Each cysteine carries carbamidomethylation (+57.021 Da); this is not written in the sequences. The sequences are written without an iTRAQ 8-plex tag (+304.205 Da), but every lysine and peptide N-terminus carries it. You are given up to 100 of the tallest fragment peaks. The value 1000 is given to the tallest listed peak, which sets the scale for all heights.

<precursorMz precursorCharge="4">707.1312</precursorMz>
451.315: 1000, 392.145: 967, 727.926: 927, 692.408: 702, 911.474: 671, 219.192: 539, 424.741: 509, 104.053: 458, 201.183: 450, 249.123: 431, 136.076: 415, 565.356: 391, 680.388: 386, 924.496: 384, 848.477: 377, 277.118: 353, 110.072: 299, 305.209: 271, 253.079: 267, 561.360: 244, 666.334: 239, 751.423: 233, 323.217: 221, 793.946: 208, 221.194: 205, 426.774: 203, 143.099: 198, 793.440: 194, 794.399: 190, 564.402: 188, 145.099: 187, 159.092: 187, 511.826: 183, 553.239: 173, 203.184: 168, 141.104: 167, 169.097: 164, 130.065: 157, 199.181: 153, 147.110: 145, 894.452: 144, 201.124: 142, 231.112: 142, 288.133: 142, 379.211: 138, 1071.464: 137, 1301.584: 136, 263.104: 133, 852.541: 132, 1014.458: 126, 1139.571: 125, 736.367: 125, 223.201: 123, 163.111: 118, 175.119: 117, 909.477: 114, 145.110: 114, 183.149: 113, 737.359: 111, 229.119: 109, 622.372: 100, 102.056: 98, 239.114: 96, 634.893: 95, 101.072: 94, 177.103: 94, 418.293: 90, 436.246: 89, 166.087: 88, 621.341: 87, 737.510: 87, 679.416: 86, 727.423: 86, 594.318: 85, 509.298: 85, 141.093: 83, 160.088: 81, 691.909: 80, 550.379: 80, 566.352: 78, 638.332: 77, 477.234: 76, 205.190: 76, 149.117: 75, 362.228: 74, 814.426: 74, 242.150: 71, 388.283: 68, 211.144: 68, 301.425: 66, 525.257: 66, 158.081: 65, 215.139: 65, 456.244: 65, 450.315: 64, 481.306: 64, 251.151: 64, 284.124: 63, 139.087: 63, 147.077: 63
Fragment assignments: 451.315 y1, 565.356 y2, 737.510 b1, 852.541 b2, 426.774 b2^2+, 511.826 b4^2+, 561.360 b5^2+, 634.893 b6^2+, 692.408 b7^2+, 727.926 b8^2+, 793.440 b9^2+, 924.496 b11^2+, 104.053 immonium M, 793.946 b9^2+ iso1
Candidate sequences:
1. KN[+0.9840]GLVFDAMFDMPANNK [0.99]
Mods: deamidation on N2
Molecular formula: C105[13C]21H201N30[15N]3O35S2
Monoisotopic mass: 2824.5020 Da
Explained intensity: 27%
Bonds covered: 11 of 16
From protein: Methyltransferase-like 26 (C7M84_017710, A0A3R7PZD8)
Position in protein: 204-220
Neutral mass: 2824.496 Da
Residues the ladder does not order: G3-L4, F10-D11, M12-N15

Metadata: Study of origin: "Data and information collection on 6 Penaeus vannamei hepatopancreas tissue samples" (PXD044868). organism=Penaeus vannamei. The sample: material: hepatopancreas; treatment: white spot syndrome virus infection; time: 12 h post infection. enzyme=trypsin. Instrument: Q Exactive HF.